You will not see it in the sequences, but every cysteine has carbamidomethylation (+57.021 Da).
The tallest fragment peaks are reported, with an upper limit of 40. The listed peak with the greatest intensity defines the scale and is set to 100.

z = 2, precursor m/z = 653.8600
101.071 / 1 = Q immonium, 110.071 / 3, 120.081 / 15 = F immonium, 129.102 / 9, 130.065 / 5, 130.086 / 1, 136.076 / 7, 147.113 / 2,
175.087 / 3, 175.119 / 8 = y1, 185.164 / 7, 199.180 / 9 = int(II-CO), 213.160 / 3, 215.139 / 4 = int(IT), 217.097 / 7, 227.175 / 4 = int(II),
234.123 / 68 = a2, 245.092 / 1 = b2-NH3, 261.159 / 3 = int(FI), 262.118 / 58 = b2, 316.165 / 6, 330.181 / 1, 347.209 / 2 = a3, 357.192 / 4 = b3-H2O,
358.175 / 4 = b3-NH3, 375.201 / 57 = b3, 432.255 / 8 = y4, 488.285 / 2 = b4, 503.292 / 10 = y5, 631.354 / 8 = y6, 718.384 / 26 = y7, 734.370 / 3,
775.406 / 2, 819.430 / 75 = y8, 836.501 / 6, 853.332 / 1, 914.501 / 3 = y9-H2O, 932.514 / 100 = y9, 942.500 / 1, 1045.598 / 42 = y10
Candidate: NFIITSQAGTVR, confident
Mods: none
Chemical formula: C57H95N17O18
Bond coverage: 8 of 11
Protein: Major facilitator superfamily (MFS) profile domain-containing protein (100123270, A0A7M7IV17)
Location: 290-301
Residues the ladder does not order: N1-F2, G9-V11

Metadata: The sample comes from Nasonia vitripennis. Tissues crushed in liquid nitrogen, lysed in PBS with 0.1% SDS and protease inhibitors; 15 µg short-run SDS-PAGE, single band in-gel reduced, alkylated, trypsin-digested; label-free nanoLC-MS/MS on Q Exactive HF. For digestion, trypsin was used. Instrument for these spectra: Q Exactive HF.